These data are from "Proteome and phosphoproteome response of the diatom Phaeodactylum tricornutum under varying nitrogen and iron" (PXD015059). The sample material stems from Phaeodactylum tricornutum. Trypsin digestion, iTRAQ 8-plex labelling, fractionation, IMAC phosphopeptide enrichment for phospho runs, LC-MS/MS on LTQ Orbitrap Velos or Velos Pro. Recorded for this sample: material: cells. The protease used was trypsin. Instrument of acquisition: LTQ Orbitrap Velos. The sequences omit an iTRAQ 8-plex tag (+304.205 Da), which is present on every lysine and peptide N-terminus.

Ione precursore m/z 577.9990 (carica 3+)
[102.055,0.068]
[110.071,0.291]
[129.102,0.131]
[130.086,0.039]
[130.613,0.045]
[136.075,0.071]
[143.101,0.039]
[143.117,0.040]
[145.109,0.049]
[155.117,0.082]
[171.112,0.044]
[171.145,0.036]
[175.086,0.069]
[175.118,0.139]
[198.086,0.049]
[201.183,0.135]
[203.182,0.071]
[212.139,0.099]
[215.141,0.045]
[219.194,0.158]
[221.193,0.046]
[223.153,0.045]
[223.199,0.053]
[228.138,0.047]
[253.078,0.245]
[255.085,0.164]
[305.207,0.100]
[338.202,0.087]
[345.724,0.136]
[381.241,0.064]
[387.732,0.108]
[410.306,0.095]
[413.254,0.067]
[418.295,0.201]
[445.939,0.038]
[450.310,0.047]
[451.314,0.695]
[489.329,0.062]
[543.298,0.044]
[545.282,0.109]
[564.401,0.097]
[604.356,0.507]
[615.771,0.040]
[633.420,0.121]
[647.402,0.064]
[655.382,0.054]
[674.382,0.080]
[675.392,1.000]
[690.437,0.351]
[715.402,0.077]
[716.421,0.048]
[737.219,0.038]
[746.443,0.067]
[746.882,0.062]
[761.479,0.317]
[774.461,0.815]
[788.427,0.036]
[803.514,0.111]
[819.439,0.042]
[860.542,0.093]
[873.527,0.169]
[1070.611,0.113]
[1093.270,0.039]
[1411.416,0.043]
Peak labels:
451.314 → y1+ +K
564.401 → y2+ +I
418.295 → b1+ +L
489.329 → b2+ +A
604.356 → b3+ +D
675.392 → b4+ +A
774.461 → b5+ +V
873.527 → b6+ +V
633.420 → y3-H3PO4+
690.437 → y4-H3PO4+
345.724 → y4-H3PO4++
761.479 → y5-H3PO4+
381.241 → y5-H3PO4++
860.542 → y6-H3PO4+
1070.611 → b9-H3PO4+
647.402 → a4+
143.117 → internal AV-CO
171.112 → internal AV
Sequences that fit:
  LADAVVAGS[Phospho]IK (confidence 99%)
PTMs: phosphorylation on S9; Elemental formula: C60[13C]14H131N18[15N]2O24P; Calculated monoisotopic mass: 1730.9793 Da; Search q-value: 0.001; Protein: Insulinase family protein (PTTT1_LOCUS45096, A0A8J9TDL0); Protein's organism: Phaeodactylum tricornutum; Precursor neutral mass: 1730.975 Da; Residues whose order the peaks leave open: A7-S9